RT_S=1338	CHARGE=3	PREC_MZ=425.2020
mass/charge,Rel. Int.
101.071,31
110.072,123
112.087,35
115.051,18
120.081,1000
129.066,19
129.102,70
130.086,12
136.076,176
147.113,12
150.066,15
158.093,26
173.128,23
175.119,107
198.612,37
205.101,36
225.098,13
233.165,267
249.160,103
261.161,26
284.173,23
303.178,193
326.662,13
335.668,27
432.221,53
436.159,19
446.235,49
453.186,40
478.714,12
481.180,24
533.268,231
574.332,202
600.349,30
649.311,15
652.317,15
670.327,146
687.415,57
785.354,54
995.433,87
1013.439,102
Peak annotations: y1 +R (175.119) | y2 +Q (303.178) | y3 +E (432.221) | y4 +T (533.268) | y5 +H (670.327) | y5++ (335.668) | y6 +D (785.354) | y8++ +GN (478.714) | y9 +G (1013.439) | b2 +FL (261.161) | y1-NH3 (158.093) | y5-H2O (652.317) | y5-H2O++ (326.662) | y9-H2O (995.433) | a2 (233.165) | internal GG (115.051) | Q immonium (101.071) | H immonium (110.072) | R-NH3 immonium (112.087) | F immonium (120.081)
Assignment: FLGGNDHTEQR
Match probability: 0.99
Modified residues: none
Molecular formula: C53H80N18O19
Calculated monoisotopic mass: 1272.5847 Da
Mass error: -0.4 ppm
Intensity explained: 72%
Backbone bonds with an ion: 8 of 10
Residues the ladder does not order: F1-L2, G4-N5

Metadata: The origin of the sample is Schistosoma mansoni. Conditions of this sample: material: esophageal fragment; time: adult, 45 days after mouse infection. The enzyme used for digestion was trypsin.